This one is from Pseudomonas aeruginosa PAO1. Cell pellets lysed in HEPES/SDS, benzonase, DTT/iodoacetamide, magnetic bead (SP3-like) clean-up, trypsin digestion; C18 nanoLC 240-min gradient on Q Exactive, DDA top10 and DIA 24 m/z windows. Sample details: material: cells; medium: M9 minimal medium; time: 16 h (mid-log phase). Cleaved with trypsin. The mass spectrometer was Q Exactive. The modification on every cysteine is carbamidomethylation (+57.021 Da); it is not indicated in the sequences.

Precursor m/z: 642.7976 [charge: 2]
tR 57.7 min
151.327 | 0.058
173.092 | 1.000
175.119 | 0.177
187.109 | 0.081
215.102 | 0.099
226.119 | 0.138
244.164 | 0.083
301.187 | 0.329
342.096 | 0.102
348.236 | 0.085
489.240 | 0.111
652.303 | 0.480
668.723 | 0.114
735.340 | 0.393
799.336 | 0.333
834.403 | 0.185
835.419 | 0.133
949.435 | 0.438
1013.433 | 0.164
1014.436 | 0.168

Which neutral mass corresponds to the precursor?
In daltons, 1283.581, from (m/z − 1.00728) × 2.

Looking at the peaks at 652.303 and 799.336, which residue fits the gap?
The spacing comes out at 147.033. That corresponds to methionine (M) with oxidation, residue mass 147.035.

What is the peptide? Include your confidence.
1. TAVDVM(+15.99)YEANR	high

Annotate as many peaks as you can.
y1+ (175.119) | y4+ (489.240) | y5+ (652.303) | y6+ (799.336) | y8+ (1013.433) | b2+ (173.092) | y6-CH4SO+ (735.340) | y7-CH4SO+ (834.403) | y8-CH4SO+ (949.435) | a3+ (244.164) | int. VD-CO (187.109) | int. VD (215.102) | y8+ isotope (1014.436)

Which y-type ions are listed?
y1, y4, y5, y6 and y8.